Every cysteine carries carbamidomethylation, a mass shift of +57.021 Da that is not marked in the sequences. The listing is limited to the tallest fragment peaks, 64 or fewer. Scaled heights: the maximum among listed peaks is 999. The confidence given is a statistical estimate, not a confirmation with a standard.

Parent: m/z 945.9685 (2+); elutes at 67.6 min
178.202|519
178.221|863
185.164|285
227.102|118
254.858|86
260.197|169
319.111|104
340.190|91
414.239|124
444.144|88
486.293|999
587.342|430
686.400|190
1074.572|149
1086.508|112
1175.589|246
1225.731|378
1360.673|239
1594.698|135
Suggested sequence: VIGNM[Oxidation]GQTMEQVTPELK
Assignment confidence: 90%
Theoretical neutral mass: 1889.9227 Da; Bonds covered: 6 of 16; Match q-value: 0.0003; Residues the ladder does not order: V1-M5, G6-Q7, T8-Q11, P14-E15, L16-K17
Fragment matches: {"a2": 185.164, "int PE": 227.102, "y2": 260.197, "y4": 486.293, "y5": 587.342, "y6": 686.400, "y10": 1175.589, "y12": 1360.673}

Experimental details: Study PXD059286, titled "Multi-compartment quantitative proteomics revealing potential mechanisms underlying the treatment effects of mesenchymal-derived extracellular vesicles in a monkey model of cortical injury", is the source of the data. The sample is from Macaca mulatta. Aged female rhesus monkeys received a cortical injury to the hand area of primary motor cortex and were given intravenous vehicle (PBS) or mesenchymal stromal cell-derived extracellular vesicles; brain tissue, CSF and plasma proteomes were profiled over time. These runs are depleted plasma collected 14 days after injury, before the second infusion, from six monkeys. Recorded for this sample: material: depleted plasma; health: cortical injury of primary motor cortex; time: 14 days after injury (before second infusion). Digested with trypsin. Instrument used: Orbitrap Fusion Lumos. Fragmentation used: HCD.